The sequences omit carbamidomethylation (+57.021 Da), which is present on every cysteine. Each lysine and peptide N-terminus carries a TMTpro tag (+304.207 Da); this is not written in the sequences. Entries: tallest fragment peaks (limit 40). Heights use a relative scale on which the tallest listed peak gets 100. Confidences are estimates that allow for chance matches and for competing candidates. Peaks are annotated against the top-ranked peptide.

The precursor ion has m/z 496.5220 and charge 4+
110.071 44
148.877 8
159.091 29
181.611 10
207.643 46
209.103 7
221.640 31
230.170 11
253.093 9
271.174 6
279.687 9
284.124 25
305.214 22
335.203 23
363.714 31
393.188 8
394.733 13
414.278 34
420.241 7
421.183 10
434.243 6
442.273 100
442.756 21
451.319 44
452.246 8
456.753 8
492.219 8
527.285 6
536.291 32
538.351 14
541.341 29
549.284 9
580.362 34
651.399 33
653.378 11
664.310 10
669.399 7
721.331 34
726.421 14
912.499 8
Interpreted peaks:
442.273  b1
110.071  imm(H)
451.319  y1
580.362  y2
414.278  a1
651.399  y3
536.291  y7²⁺
363.714  b4²⁺
221.640  b1²⁺
159.091  imm(W)
541.341  b2
284.124  internal PAD
335.203  b3²⁺
305.214  tag ion
726.421  b4
394.733  y4²⁺
421.183  internal PADH
253.093  internal DH
456.753  b5²⁺
452.246  y5²⁺
492.219  internal PADHA
912.499  b5
669.399  b3
209.103  internal HA
527.285  y7-H2O²⁺
271.174  b2²⁺
Assignment: HVQGWPADHAEK
Match probability: 0.99
Mods: only the fixed ones
Monoisotopic mass: 1982.0619 Da
Mass error: -1.5 ppm
Protein: WW domain-containing adapter protein with coiled-coil (WAC, Q9BTA9)
Protein's organism: Homo sapiens

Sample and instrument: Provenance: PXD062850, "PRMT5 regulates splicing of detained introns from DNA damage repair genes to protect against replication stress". Sampled organism(s): Homo sapiens. Experimental condition: material: Merkel cell carcinoma cells. The proteins had been digested by trypsin. Instrument = Orbitrap Eclipse; fragmentation = HCD.